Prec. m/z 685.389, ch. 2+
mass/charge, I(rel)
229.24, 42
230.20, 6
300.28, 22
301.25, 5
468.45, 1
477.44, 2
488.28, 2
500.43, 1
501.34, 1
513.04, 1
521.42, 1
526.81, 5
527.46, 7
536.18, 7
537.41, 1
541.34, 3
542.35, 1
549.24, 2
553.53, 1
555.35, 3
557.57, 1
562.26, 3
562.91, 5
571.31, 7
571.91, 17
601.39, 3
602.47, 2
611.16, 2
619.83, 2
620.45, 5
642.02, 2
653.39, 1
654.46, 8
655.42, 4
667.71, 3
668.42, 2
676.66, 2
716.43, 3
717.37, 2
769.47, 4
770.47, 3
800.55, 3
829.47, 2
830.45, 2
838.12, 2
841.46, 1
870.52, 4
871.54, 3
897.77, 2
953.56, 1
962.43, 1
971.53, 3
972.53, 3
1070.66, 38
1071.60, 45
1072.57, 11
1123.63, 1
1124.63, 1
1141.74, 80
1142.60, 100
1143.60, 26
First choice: DGRVLLN(+0.98)TTVAPL (prob. 98%)
Modifications: deamidation on N7
Calculated monoisotopic mass: 1368.7613 Da
Bonds covered: 7 of 12
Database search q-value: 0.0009
Protein match: Lysosomal alpha-glucosidase (GAA, P10253)
Location: 227-239
Species: Homo sapiens
Precursor neutral mass: 1368.763 Da
Labelled peaks:
229.24,y2
300.28,y3
601.39,y6
716.43,y7
541.34,b5
654.46,b6
769.47,b7
870.52,b8
971.53,b9
1070.66,b10
1141.74,b11
676.66,precursor-H2O^2+
542.35,b5 isotope
871.54,b8 isotope

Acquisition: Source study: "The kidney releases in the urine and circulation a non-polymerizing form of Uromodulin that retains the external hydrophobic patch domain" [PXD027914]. The sample was taken from Homo sapiens. The sample: method: Orbitrap Fusion Lumos, chymotrypsin digest, CID. Enzyme used for proteolysis: chymotrypsin. Fragmentation method: CID. Expect fragment mass errors of up to 0.5 m/z.